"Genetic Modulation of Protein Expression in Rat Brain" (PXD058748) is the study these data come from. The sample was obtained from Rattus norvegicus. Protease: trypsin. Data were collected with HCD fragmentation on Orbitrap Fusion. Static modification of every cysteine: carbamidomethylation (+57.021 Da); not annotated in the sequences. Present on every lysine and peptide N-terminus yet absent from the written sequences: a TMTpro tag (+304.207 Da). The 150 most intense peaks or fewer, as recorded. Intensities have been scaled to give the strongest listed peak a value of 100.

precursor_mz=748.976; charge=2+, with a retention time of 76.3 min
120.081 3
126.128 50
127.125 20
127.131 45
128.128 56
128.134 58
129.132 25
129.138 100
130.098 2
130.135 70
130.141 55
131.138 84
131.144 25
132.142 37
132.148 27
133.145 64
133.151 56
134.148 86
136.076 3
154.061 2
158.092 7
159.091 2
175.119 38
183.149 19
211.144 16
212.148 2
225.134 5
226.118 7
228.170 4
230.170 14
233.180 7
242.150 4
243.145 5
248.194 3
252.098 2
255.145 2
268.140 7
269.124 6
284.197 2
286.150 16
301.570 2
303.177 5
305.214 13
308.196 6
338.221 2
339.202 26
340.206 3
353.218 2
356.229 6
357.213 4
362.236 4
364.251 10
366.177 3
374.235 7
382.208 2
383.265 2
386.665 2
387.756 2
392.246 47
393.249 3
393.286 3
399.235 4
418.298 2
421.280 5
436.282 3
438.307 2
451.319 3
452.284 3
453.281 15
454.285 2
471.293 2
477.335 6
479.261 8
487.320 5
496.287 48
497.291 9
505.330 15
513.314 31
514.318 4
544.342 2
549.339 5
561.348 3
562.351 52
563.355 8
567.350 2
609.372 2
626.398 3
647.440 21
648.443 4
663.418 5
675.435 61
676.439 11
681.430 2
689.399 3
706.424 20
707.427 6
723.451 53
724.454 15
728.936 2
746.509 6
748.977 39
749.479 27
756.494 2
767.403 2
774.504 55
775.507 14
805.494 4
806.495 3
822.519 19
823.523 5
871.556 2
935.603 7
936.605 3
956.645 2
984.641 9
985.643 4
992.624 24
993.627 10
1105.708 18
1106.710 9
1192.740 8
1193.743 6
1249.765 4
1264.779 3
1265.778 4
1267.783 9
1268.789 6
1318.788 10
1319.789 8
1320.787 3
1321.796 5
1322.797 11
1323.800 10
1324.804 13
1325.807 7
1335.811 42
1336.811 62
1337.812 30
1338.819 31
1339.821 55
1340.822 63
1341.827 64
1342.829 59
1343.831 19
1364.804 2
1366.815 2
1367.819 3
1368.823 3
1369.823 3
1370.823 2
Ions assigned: tag reporter = 126.128; tag reporter = 127.125; tag reporter = 127.131; tag reporter = 128.128; tag reporter = 128.134; tag reporter = 129.132; tag reporter = 129.138; tag reporter = 130.135; tag reporter = 130.141; tag reporter = 131.138; tag reporter = 131.144; tag reporter = 132.142; tag reporter = 132.148; tag reporter = 133.145; tag reporter = 133.151; tag reporter = 134.148; y1-17 = 158.092; y1 = 175.119; internal PL-28 = 183.149; internal PL = 211.144; internal PL isotope = 212.148; internal LQ = 242.150; internal LGI = 284.197; y2-17 = 286.150; y2 = 303.177; intact tag = 305.214; internal PLP = 308.196; internal PLQ = 339.202; internal PLQ isotope = 340.206; a1 = 364.251; internal LGIV = 383.265; b1 = 392.246; b1 isotope = 393.249; y3-17 = 399.235; internal PLPL = 421.280; internal LPLQ = 452.284; a2 = 477.335; b2-18 = 487.320; y4-17 = 496.287; y4-17 isotope = 497.291; b2 = 505.330; y4 = 513.314; y4 isotope = 514.318; b3-18 = 544.342; internal PLPLQ = 549.339; b3 = 562.351; b3 isotope = 563.355; y5-17 = 609.372; y5 = 626.398; a4 = 647.440; a4 isotope = 648.443; b4 = 675.435; b4 isotope = 676.439; y6-17 = 706.424; y6-17 isotope = 707.427; y6 = 723.451; y6 isotope = 724.454; a5 = 746.509; precursor^2+ = 748.977; precursor^2+ isotope = 749.479; b5-18 = 756.494; b5 = 774.504; b5 isotope = 775.507; y7-17 = 805.494; y7-17 isotope = 806.495; y7 = 822.519; y7 isotope = 823.523; b6 = 871.556; y8 = 935.603; y8 isotope = 936.605; a7 = 956.645; b7 = 984.641; b7 isotope = 985.643; y9 = 992.624; y9 isotope = 993.627; y10 = 1105.708; y10 isotope = 1106.710
Best candidate: SLGIVPLPLQR
Conf.: 0.99
PTMs: only the fixed ones | Monoisotopic mass: 1495.9411 Da | Bond coverage: 9 of 10 | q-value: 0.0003 | Organism: Rattus norvegicus | Measured neutral mass: 1495.937 Da | Order not shown by the fragments: P8-L9